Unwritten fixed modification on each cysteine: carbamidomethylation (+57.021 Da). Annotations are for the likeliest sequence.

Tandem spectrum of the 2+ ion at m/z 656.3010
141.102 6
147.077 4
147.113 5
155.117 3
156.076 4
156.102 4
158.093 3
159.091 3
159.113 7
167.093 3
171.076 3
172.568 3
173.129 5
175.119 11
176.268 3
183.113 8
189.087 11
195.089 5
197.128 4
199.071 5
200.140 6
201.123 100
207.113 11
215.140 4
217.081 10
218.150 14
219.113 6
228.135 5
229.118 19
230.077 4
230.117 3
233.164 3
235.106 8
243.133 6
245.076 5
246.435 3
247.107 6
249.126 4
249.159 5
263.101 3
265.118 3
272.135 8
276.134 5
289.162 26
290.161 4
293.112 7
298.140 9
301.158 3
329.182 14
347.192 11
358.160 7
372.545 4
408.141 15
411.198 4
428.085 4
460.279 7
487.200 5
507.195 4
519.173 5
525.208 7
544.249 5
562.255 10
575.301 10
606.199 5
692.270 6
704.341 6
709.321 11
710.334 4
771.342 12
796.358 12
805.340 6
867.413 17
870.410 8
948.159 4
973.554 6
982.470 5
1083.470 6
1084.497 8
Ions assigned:
y1 +K: 147.113
y2 +A: 218.150
y3 +E: 347.192
y4 +L: 460.279
y5 +D: 575.301
y6 +E: 704.341
y7 +Y: 867.413
y9 +SE: 1083.470
b2 +DL: 229.118
y2-H2O: 200.140
y3-H2O: 329.182
b3-H2O: 298.140
a2: 201.123
internal EDL: 358.160
internal YED: 408.141
internal EDLE: 487.200
Sequences that fit: {"DLSEYEDLEAK": 0.99}
Modifications: none; Elemental formula: C56H86N12O24; Calculated monoisotopic mass: 1310.5878 Da; Error: -0.3 ppm; Intensity explained: 41%; Cleavages seen: 8 of 10; Protein's organism: Madurella mycetomatis; Observed mass: 1310.587 Da; Order not shown by the fragments: D1-L2, S3-E4
Probably mixed in: FVGHTNDVLSVSFSADNR/3 at m/z 655.65, with y1 175.119, y2 289.162, y5 562.255, y6 709.321, b7 771.342, y7 796.358, b8 870.410

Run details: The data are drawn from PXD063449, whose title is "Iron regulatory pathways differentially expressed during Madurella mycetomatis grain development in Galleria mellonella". Species of origin: Madurella mycetomatis. Experimental condition: strain: MM55; material: mycelia; treatment: iron limitation; time: 7 days; medium: iron-deplete yeast nitrogen base with glucose and glutamine, pH 6.5; extract: SDS lysate, FASP tryptic digest. Digestion enzyme: trypsin. Fragmentation: HCD; instrument: Q Exactive.